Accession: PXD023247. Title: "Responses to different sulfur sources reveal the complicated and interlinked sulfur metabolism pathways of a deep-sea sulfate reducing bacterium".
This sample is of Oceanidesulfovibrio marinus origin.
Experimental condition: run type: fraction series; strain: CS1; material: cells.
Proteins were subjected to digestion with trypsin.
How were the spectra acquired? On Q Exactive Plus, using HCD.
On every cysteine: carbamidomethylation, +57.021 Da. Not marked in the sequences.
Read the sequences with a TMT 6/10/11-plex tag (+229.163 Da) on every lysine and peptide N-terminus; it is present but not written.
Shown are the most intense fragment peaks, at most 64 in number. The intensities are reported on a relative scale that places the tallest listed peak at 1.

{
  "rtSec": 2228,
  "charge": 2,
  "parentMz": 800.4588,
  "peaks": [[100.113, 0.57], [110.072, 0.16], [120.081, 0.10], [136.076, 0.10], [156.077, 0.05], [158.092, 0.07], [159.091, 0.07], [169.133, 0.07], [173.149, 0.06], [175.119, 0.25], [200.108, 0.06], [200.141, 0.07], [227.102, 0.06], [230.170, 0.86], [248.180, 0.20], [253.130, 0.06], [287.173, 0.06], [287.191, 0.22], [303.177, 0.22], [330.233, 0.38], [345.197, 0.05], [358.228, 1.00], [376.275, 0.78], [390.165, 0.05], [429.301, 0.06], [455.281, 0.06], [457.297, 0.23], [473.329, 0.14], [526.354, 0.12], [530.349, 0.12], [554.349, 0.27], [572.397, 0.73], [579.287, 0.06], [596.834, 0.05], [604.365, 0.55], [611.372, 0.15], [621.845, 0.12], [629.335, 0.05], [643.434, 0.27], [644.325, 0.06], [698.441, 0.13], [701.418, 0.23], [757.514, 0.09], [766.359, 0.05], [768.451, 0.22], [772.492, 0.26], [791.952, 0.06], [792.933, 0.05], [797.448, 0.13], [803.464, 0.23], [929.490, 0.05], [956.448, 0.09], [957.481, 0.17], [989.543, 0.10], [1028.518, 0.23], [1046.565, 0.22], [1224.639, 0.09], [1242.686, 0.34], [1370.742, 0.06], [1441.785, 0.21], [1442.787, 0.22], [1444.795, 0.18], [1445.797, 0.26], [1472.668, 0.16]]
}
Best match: GAPVGWCAPVK
Posterior probability: 99%
Modified residues: only the fixed ones
Formula: C68[13C]8H120N16[15N]2O17S
Intensity explained: 53%
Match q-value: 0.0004
Source protein: Large ribosomal subunit protein uL16 (rplP, A0A6P1ZD95)
Measured neutral mass: 1598.903 Da
Order not fixed by the main ion series: P9-V10
Peak identities: {"358.228": "b2", "230.170": "tag ion", "376.275": "y1", "572.397": "y3", "330.233": "a2", "1242.686": "y9", "554.349": "b4", "643.434": "y4", "803.464": "y5", "1028.518": "b8", "1046.565": "y7", "287.191": "b1", "957.481": "b7", "611.372": "b5", "797.448": "b6", "621.845": "y9++", "526.354": "a4", "989.543": "y6", "1224.639": "b10", "159.091": "immonium W", "455.281": "b3", "929.490": "a7"}